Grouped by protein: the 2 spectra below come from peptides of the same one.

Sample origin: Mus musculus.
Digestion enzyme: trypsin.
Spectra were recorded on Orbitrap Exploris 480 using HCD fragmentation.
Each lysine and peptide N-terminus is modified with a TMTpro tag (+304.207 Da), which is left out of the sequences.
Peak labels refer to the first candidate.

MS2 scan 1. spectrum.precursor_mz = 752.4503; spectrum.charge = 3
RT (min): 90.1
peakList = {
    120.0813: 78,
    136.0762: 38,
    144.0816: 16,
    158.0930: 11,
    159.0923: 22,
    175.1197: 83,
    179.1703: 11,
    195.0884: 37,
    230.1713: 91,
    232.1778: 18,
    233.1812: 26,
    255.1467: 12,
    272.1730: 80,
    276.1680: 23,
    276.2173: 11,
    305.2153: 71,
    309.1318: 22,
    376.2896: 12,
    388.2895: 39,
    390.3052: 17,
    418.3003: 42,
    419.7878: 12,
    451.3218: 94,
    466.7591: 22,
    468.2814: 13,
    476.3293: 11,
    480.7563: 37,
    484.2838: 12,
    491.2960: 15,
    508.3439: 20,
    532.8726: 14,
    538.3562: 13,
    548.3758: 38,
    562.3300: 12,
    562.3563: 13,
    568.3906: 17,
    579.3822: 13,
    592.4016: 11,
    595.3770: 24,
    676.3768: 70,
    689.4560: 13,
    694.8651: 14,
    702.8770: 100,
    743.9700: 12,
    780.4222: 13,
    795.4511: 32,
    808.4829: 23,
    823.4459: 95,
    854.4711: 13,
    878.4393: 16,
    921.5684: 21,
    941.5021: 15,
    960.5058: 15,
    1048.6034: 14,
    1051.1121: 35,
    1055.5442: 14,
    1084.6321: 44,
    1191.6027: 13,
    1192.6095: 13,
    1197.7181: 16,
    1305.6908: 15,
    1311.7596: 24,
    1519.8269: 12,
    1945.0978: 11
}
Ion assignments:
imm(Y): 136.0762
y1-NH3: 158.0930
y1: 175.1197
y2-NH3: 255.1467
y2: 272.1730
intact tag: 305.2153
b2^2: 419.7878
b3^2: 476.3293
b4^2: 532.8726
b5^2: 568.3906
b7^2: 689.4560
y8: 878.4393
y11: 1191.6027
y11 13C: 1192.6095
Plausible peptides:
* KTILALEYSSPATPR | high

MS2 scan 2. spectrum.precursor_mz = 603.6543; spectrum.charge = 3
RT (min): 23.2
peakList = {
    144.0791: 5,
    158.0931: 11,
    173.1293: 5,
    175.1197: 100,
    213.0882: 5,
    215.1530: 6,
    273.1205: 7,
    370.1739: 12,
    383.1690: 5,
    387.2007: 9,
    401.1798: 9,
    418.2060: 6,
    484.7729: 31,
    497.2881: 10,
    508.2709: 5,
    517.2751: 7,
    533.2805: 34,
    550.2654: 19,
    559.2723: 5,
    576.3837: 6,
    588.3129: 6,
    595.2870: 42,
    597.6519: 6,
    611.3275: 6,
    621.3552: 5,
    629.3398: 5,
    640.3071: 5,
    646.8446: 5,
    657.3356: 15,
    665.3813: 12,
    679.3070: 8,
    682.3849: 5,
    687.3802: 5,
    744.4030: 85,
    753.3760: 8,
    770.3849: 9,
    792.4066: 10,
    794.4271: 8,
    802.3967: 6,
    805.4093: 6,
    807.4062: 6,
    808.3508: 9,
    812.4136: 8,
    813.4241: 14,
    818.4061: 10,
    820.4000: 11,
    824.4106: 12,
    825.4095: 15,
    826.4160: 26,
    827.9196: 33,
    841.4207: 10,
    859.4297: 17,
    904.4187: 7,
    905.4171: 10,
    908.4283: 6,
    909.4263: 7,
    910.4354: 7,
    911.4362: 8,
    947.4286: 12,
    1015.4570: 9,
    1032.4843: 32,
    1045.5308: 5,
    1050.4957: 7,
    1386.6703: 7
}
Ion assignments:
y1-NH3: 158.0931
y1: 175.1197
internal TER: 387.2007
y4-NH3: 401.1798
y4: 418.2060
y10^2: 508.2709
y5: 517.2751
b7^2: 533.2805
y6: 588.3129
precursor-H2O^3: 597.6519
b9^2: 611.3275
b10^2: 646.8446
b4: 665.3813
y7: 687.3802
y8: 744.4030
b5: 794.4271
y9-H2O: 841.4207
y9: 859.4297
y14-NH3: 1386.6703
Plausible peptides:
* TTGTERDGVAVGGER | high

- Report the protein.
  XK-related protein 7 (Xkr7, Q5GH64).

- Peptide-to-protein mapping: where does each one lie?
  TTGTERDGVAVGGER (479-493), KTILALEYSSPATPR (547-561).

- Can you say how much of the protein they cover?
  5% of the sequence (30 out of 580 residues).